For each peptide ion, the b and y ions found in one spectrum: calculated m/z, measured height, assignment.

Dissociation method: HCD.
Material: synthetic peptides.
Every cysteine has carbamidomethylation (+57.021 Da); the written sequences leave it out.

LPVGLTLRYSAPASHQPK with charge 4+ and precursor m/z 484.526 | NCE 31
147.113 22 y1
211.144 32 b2
244.166 39 y2
255.145 13 y4^2
298.661 14 y5^2
310.213 5 b3
367.234 7 b4
372.224 6 y3
382.706 80 y7^2
418.225 6 y8^2
452.246 21 y12^3
485.928 6 y13^3
509.283 21 y4
523.623 7 y14^3
542.630 57 y15^3
550.827 6 b10^2
575.653 27 y16^3
586.345 11 b11^2
596.315 39 y5
608.004 41 y17^3
667.352 22 y6
677.865 18 y12^2
728.389 47 y13^2
764.405 42 y7
784.931 11 y14^2
813.442 100 y15^2
835.442 20 y8
862.976 27 y16^2

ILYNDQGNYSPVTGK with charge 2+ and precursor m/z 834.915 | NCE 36
147.113 11 y1
204.134 26 y2
227.175 44 b2
305.182 73 y3
390.239 3 b3
404.250 7 y4
501.303 100 y5
504.282 1 b4
588.335 38 y6
619.309 2 b5
751.398 13 y7
865.441 6 y8
922.463 22 y9
1050.521 6 y10
1165.548 6 y11
1279.591 6 y12
1442.655 3 y13

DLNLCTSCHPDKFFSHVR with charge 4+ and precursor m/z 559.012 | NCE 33
175.119 98 y1
206.127 8 y3^2
229.118 79 b2
249.643 7 y4^2
274.187 13 y2
323.177 9 y5^2
343.161 46 b3
411.246 8 y3
460.759 8 y7^2
498.278 33 y4
518.272 14 y8^2
539.925 28 y13^3
566.799 68 y9^2
593.268 59 y14^3
630.963 13 y15^3
635.328 37 y10^2
645.347 48 y5
715.343 22 y11^2
758.859 47 y12^2
792.415 18 y6
809.383 100 y13^2
889.398 87 y14^2
920.510 16 y7
1132.590 38 y9

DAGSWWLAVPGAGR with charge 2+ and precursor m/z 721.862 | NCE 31
175.119 5 y1
187.071 8 b2
244.093 8 b3
331.125 8 b4
457.252 100 y5
517.204 7 b5
556.320 22 y6
627.357 68 y7
740.441 65 y8
887.405 4 b8
926.521 66 y9
1112.600 15 y10
1256.653 4 y12

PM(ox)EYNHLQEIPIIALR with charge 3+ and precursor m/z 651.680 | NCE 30
175.119 11 y1
245.095 9 b2
341.734 20 y6^2
359.240 4 y3
374.138 2 b3
394.655 33 b6^2
451.197 12 b7^2
472.324 9 y4
515.227 23 b8^2
579.748 63 b9^2
585.408 5 y5
636.290 13 b10^2
682.461 100 y6
788.303 9 b6
790.451 5 y13^2
795.545 9 y7
854.973 8 y14^2
901.387 6 b7
924.588 14 y8
928.490 15 y15^2
1052.646 22 y9
1158.488 5 b9
1165.730 4 y10
1271.573 4 b10

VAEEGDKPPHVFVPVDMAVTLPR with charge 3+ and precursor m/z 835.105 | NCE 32
171.113 22 b2
175.119 3 y1
272.172 4 y2
300.155 10 b3
385.256 2 y3
429.198 5 b4
486.303 5 y4
530.757 37 b10^2
549.802 8 y10^2
580.291 19 b11^2
585.372 6 y5
599.337 1 y11^2
601.246 4 b6
653.825 19 b12^2
656.409 8 y6
703.359 6 b13^2
729.341 3 b7
787.449 18 y7
790.935 2 y14^2
826.394 2 b8
839.461 2 y15^2
858.933 1 b16^2
887.987 13 y16^2
902.476 16 y8
923.447 1 b9
952.035 3 y17^2
1001.545 8 y9
1038.059 3 y19^2
1060.506 7 b10
1098.598 100 y10
1102.580 3 y20^2
1159.574 2 b11
1167.102 4 y21^2
1197.666 10 y11
1202.620 3 y22^2
1306.643 3 b12
1344.734 18 y12
1405.711 5 b13
1443.803 3 y13
1580.862 1 y14
1677.915 3 y15
1774.967 2 y16

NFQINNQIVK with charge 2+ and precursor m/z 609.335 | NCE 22
147.113 65 y1
246.181 19 y2
262.119 39 b2
390.177 44 b3
478.780 27 y8^2
503.261 34 b4
552.314 27 y9^2
715.410 71 y6
828.494 76 y7
956.552 100 y8

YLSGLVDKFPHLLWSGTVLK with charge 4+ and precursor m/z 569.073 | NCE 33
147.113 66 y1
260.197 41 y2
277.155 50 b2
359.265 7 y3
495.282 4 b13^3
517.334 9 y5
560.805 8 b10^2
577.340 15 y10^2
580.666 6 y15^3
604.366 72 y6
618.361 20 y16^3
625.866 19 y11^2
629.335 15 b11^2
637.368 18 y17^3
666.379 57 y18^3
699.401 6 y12^2
763.448 20 y13^2
790.446 100 y7
820.962 38 y14^2
870.496 30 y15^2
903.530 74 y8
955.549 18 y17^2
1016.614 27 y9
1250.726 29 y11

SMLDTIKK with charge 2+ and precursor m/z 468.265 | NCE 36
147.113 27 y1
219.080 62 b2
245.173 1 y4^2
275.208 100 y2
302.687 1 y5^2
332.164 4 b3
359.229 6 y6^2
388.292 17 y3
424.749 4 y7^2
447.191 2 b4
489.340 41 y4
548.238 2 b5
604.366 57 y5
717.451 79 y6
848.491 4 y7

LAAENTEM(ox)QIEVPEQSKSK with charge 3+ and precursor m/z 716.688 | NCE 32
147.113 2 y1
185.128 34 b2
234.145 5 y2
256.166 9 b3
362.240 4 y3
385.208 3 b4
402.217 24 y7^2
449.272 10 y4
451.751 3 y8^2
499.251 2 b5
516.272 1 y9^2
572.814 1 y10^2
577.330 9 y5
600.299 2 b6
706.373 6 y6
710.361 2 y12^2
729.341 4 b7
774.882 2 y13^2
803.426 100 y7
825.406 3 y14^2
876.377 3 b8
882.428 4 y15^2
902.494 18 y8
946.949 2 y16^2
982.467 6 y17^2
1004.435 9 b9
1017.986 3 y18^2
1031.537 26 y9
1117.519 2 b10
1144.621 8 y10
1246.562 2 b11
1272.679 3 y11
1419.715 2 y12
1548.757 1 y13

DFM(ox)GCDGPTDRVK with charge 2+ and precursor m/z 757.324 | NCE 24
147.113 8 y1
263.103 7 b2
402.282 22 y3
410.138 18 b3
467.159 3 b4
517.309 4 y4
552.759 3 y10^2
626.276 34 y11^2
627.190 9 b5
634.737 4 b11^2
684.271 4 b12^2
699.811 67 y12^2
715.410 8 y6
742.217 57 b6
772.431 100 y7
887.458 17 y8
1047.489 3 y9
1104.510 29 y10
1112.366 4 b10
1367.536 8 b12